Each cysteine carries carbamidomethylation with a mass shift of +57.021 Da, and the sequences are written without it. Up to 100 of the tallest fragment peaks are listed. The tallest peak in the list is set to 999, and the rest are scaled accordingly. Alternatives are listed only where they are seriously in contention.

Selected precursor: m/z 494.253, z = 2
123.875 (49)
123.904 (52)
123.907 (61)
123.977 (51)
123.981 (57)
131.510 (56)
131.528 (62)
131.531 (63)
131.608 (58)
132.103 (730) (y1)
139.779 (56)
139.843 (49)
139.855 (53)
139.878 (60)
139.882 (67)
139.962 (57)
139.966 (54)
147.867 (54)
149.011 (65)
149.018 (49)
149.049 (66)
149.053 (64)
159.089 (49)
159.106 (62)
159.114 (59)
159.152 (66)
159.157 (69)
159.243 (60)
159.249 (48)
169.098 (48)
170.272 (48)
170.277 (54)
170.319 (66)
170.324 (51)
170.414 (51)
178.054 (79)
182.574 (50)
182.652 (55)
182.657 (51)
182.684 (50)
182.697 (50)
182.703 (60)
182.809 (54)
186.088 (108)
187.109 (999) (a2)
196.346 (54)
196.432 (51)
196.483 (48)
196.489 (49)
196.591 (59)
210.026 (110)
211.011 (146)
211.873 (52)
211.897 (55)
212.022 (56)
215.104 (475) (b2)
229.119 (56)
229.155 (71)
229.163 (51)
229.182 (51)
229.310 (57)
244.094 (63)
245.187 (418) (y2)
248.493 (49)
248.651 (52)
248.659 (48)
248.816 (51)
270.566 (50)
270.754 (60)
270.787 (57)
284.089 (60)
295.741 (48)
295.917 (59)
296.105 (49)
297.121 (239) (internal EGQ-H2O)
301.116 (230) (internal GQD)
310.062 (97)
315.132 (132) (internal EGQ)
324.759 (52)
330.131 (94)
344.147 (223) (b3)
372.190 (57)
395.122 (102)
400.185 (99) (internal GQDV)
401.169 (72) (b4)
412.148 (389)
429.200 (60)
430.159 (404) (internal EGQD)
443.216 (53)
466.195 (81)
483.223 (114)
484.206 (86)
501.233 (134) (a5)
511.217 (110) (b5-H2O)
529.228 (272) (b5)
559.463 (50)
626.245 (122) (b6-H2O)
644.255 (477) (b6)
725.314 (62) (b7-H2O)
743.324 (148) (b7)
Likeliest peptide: DVEGQDVLL [0.99]
Molecular formula: C42H70N10O17; Intensity explained: 50%; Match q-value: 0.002; Source protein: ATP synthase subunit beta (atpD, Q1Q3H0); Taxon: Kuenenia stuttgartiensis; Precursor neutral mass: 986.491 Da; Cleavage: one end was not made by the enzyme; Residues whose order the peaks leave open: D1-V2

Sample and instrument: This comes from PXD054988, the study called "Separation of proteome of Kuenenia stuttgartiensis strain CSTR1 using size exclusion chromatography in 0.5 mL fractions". organism=Candidatus Kuenenia stuttgartensis. enzyme=trypsin. Spectra from Orbitrap Fusion, fragmentation method HCD.